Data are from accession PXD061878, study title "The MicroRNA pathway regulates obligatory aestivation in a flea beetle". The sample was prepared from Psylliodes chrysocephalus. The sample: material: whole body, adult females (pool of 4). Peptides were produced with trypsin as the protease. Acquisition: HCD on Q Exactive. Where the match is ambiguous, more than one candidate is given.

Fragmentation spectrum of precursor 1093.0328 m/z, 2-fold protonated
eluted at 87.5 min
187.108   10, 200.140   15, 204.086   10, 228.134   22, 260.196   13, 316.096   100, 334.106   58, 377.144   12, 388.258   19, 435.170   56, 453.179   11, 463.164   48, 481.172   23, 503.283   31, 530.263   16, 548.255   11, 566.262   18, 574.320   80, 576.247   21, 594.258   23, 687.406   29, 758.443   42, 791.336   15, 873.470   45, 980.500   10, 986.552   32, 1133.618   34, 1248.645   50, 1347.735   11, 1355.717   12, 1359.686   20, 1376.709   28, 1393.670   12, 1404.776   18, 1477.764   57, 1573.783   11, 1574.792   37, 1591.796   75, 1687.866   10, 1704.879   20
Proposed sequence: EGM[+15.9949]FLNTQDFLDAIADQLK (0.99)
Modified residues: oxidation on M3 | Chemical formula: C96H149N23O33S | Theoretical neutral mass: 2184.0409 Da | Explained intensity: 83% | Bond coverage: 15 of 18 | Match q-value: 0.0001 | Protein match: Isocitrate dehydrogenase [NADP] (PSYICH_LOCUS5210, A0A9P0CM69) | Organism: Psylliodes chrysocephalus | Precursor neutral mass: 2184.051 Da | Residues whose order the peaks leave open: E1-M3, L18-K19
What each peak is:
y2: 260.196
y3: 388.258
y4: 503.283
y5: 574.320
y6: 687.406
y7: 758.443
y8: 873.470
y9: 986.552
y10: 1133.618
y11: 1248.645
y12: 1376.709
y13: 1477.764
y14: 1591.796
y15: 1704.879
b3: 334.106
b4: 481.172
b5: 594.258
y12-NH3: 1359.686
y14-H2O: 1573.783
y15-NH3: 1687.866
b3-H2O: 316.096
b4-H2O: 463.164
b5-CH4SO: 530.263
b5-H2O: 576.247
b7-H2O: 791.336
a4: 453.179
a5: 566.262
internal LN-CO: 200.140
internal LN: 228.134